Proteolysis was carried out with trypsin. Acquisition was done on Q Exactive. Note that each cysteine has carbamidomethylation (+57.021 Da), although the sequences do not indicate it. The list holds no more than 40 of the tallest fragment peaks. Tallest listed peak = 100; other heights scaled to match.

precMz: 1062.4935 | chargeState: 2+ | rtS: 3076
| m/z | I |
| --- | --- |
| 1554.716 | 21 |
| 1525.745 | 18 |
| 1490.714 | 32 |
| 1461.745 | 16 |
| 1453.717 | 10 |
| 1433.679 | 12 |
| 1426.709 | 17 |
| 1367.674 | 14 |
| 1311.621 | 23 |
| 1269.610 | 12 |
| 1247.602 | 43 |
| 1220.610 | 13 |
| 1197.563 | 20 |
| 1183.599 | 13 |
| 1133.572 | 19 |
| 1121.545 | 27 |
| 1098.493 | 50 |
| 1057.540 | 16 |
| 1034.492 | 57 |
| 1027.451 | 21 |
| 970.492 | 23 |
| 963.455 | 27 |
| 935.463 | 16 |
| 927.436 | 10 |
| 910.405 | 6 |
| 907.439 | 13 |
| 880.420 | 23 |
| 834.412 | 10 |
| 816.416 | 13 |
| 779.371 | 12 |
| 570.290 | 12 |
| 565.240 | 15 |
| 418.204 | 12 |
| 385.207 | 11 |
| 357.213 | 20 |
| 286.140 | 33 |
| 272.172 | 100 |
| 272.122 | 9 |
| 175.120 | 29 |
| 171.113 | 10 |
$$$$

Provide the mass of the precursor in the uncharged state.
Taking the proton mass 1.00728 off the m/z and then multiplying by 2 gives 2122.972 Da.

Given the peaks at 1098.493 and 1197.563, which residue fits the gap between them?
For a gap of 99.070, the match is valine (V), with residue mass 99.068.

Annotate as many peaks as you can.
175.12 is y1 +R, 418.20 is y3 +NE, 565.24 is y4 +M(ox), 779.37 is y6 +TL, 880.42 is y7 +T, 1027.45 is y8 +M(ox), 1098.49 is y9 +A, 1197.56 is y10 +V, 1311.62 is y11 +N, 1554.72 is y13 +GW, 171.11 is b2 +LG, 286.14 is b3 +D, 385.21 is b4 +V, 570.29 is b6 +GQ, 927.44 is b9 +GWN, 816.42 is y7-CH4SO, 963.46 is y8-CH4SO, 1034.49 is y9-CH4SO, 1247.60 is y11-CH4SO, 1433.68 is y12-CH4SO, 1490.71 is y13-CH4SO, 910.41 is b9-NH3, 357.21 is a4, 272.12 is internal GDV

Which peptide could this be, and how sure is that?
LGDVGQGWNVAM(ox)TTLM(ox)NER
Assignment confidence: very high, 99%
Further peaks fit a co-eluting peptide: LGETAQGTFVWTGAM(ox)TPVSR (2+), giving 834.41 is y8, 935.46 is y9, 1121.55 is y10, 1220.61 is y11, 1367.67 is y12, 1525.75 is y14